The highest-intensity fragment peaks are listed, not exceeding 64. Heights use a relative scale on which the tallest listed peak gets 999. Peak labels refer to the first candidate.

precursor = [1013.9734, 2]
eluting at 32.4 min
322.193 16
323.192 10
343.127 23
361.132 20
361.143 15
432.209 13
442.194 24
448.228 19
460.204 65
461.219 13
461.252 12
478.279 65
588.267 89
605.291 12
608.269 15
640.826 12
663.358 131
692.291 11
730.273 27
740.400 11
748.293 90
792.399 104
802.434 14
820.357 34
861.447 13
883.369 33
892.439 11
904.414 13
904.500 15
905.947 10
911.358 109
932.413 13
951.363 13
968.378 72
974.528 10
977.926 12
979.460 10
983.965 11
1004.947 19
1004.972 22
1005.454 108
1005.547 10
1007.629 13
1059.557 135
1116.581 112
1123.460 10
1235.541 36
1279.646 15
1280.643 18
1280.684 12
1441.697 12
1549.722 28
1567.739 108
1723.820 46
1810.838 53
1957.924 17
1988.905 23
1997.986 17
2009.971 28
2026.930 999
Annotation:
| m/z | ion |
|---|---|
| 343.127 | b4-H2O |
| 361.132 | b4 |
| 432.209 | a5 |
| 442.194 | b5-H2O |
| 460.204 | b5 |
| 461.252 | y4-NH3 |
| 478.279 | y4 |
| 588.267 | b6 |
| 663.358 | y6 |
| 748.293 | b7 |
| 792.399 | y7 |
| 911.358 | b8 |
| 951.363 | b9-NH3 |
| 968.378 | b9 |
| 1004.972 | p-H2O(2+) |
| 1005.454 | p-NH3(2+) |
| 1059.557 | y10 |
| 1116.581 | y11 |
| 1235.541 | b12 |
| 1279.646 | y12 |
| 1280.643 | y12 iso1 |
| 1549.722 | y14-H2O |
| 1567.739 | y14 |
| 1723.820 | y16 |
| 1810.838 | y17 |
| 2026.930 | p |
Potential peptides:
- DTSGVQC(cam)YGPGIEGQGVFR - 99%
Modified residues: carbamidomethylation on C7; Formula: C86H131N25O30S; Monoisotopic mass: 2025.9214 Da; Precursor mass error: +5.3 ppm; Intensity explained: 83%; From protein: Filamin-A (Flna, Q8BTM8); Position in protein: 1254-1272; Measured neutral mass: 2025.932 Da; Termini: one end was not made by the enzyme; Order not shown by the fragments: D1-T2, P10-I12, G14-Q15, G16-R19

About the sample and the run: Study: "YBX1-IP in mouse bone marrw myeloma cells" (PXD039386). The analysed material came from Mus musculus. The sample: material: bone marrow myeloma cells; treatment: immunoprecipitation with anti-YBX1 antibody; extract: YBX1 immunoprecipitate, in-gel trypsin digest. Protein cleavage by trypsin. Instrument: Q Exactive HF (fragmentation by CID).